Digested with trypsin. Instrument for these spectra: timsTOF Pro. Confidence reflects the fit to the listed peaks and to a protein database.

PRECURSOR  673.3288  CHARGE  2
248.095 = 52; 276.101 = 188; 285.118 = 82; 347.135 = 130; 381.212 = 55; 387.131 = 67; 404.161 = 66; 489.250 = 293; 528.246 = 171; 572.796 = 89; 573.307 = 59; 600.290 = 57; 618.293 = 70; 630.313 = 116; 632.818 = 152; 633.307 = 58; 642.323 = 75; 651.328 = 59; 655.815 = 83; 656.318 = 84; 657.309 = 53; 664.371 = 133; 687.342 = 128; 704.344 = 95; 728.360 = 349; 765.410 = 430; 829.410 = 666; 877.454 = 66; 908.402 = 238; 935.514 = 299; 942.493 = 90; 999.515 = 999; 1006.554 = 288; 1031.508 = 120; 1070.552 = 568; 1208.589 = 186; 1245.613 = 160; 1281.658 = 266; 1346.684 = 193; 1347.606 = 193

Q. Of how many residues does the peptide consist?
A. It contains 12 residues.

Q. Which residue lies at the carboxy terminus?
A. K, that is, lysine.

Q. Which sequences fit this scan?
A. M(ox)QAGITSIM(ox)SFK, confident

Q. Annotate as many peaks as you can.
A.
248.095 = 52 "?"; 276.101 = 188 "b2+"; 285.118 = 82 "?"; 347.135 = 130 "b3+"; 381.212 = 55 "y3+"; 387.131 = 67 "b4-NH3+"; 404.161 = 66 "b4+"; 489.250 = 293 "?"; 528.246 = 171 "y4+"; 572.796 = 89 "?"; 573.307 = 59 "?"; 600.290 = 57 "?"; 618.293 = 70 "b6+"; 630.313 = 116 "?"; 632.818 = 152 "?"; 633.307 = 58 "?"; 642.323 = 75 "?"; 651.328 = 59 "?"; 655.815 = 83 "?"; 656.318 = 84 "?"; 657.309 = 53 "?"; 664.371 = 133 "?"; 687.342 = 128 "?"; 704.344 = 95 "?"; 728.360 = 349 "y6+"; 765.410 = 430 "y7-CH4SO+"; 829.410 = 666 "y7+"; 877.454 = 66 "?"; 908.402 = 238 "?"; 935.514 = 299 "y9-CH4SO+"; 942.493 = 90 "y8+"; 999.515 = 999 "y9+"; 1006.554 = 288 "y10-CH4SO+"; 1031.508 = 120 "?"; 1070.552 = 568 "y10+"; 1208.589 = 186 "?"; 1245.613 = 160 "?"; 1281.658 = 266 "?"; 1346.684 = 193 "?"; 1347.606 = 193 "?"

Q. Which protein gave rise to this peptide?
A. Complement C5-like (LOC113080102, A0A6P6NJ04, Carassius auratus), residues 1056 to 1067; the same sequence is also encoded elsewhere (other genes: 11).

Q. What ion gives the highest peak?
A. The ion y9+ accounts for m/z 999.515: the last 9 residues (GITSIMSFK), charge 1+.

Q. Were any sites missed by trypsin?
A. Zero.

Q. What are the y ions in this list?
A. y3, y4, y6, y7, y8, y9 and y10.